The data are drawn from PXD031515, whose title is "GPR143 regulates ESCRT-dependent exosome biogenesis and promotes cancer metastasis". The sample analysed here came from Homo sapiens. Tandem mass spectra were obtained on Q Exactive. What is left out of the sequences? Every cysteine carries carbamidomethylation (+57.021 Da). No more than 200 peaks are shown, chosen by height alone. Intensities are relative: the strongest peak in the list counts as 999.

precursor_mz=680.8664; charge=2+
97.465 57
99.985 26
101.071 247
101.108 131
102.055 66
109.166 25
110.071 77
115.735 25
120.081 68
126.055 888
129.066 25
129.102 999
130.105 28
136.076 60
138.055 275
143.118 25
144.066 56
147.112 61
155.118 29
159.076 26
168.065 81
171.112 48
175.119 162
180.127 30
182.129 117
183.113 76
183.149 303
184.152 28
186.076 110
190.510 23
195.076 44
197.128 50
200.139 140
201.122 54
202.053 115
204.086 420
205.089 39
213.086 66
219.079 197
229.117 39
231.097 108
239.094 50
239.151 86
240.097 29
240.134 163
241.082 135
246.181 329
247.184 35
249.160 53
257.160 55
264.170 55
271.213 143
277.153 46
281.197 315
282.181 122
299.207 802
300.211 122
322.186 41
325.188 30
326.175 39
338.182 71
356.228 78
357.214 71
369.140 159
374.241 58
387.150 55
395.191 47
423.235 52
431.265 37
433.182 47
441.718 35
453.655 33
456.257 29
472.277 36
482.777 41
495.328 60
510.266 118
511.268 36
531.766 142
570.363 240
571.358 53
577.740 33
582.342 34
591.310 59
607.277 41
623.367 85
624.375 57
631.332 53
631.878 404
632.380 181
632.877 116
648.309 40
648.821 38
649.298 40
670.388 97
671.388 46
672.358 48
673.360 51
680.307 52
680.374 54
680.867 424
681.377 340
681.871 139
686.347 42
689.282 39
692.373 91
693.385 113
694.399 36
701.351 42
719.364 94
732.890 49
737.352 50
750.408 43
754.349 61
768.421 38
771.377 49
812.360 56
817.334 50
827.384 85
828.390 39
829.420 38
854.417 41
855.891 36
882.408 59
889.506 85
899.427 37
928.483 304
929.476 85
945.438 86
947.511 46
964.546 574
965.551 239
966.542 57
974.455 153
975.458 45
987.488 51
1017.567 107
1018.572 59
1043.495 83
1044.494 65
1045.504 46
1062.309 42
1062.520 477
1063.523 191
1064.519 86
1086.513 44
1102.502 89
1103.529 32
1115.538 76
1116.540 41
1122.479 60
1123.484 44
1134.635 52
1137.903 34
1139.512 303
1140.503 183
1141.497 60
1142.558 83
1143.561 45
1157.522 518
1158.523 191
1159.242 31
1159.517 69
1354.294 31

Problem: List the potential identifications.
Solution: KAVPVES(+79.97)PVQKV (confident)

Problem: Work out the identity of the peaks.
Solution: imm Q (101.071), a1 (101.108), imm E (102.055), b2-18 (182.129), b2-17 (183.113), b2 (200.139), y2 (246.181), y2 iso1 (247.184), a3 (271.213), b3-18 (281.197), b3-17 (282.181), b3 (299.207), b3 iso1 (300.211), int. PVQ (325.188), int. PVE (326.175), y3-18 (356.228), y3-17 (357.214), y3 (374.241), y9-98^2 (482.777), b5 (495.328), y9^2 (531.766), y5 (570.363), y5 iso1 (571.358), precursor-98^2 (631.878), precursor-98^2 iso1 (632.380), precursor-98^2 iso2 (632.877), precursor^2 (680.867), precursor^2 iso1 (681.377), precursor^2 iso2 (681.871), int. PVES(+79.97)PV (689.282), b7-98 (693.385), b7-98 iso1 (694.399), y6 (737.352), y7-98 (768.421), b9-98 (889.506), y9-98 (964.546), y9-98 iso1 (965.551), y9-98 iso2 (966.542), b9 (987.488), b10-98 (1017.567), b10-98 iso1 (1018.572), y9 (1062.520), y9 iso1 (1063.523), y9 iso2 (1064.519), b10 (1115.538), b10 iso1 (1116.540)

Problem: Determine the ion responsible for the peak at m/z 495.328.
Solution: Ion: b5. m/z: 495.328. Corresponds to the first 5 residues (KAVPV), charge 1+.

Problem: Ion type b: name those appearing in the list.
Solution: b2, b3, b5, b9 and b10.

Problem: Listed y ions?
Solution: y2, y3, y5, y6 and y9.

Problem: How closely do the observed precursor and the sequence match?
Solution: The expected m/z is 680.8654, making the error +1.4 ppm.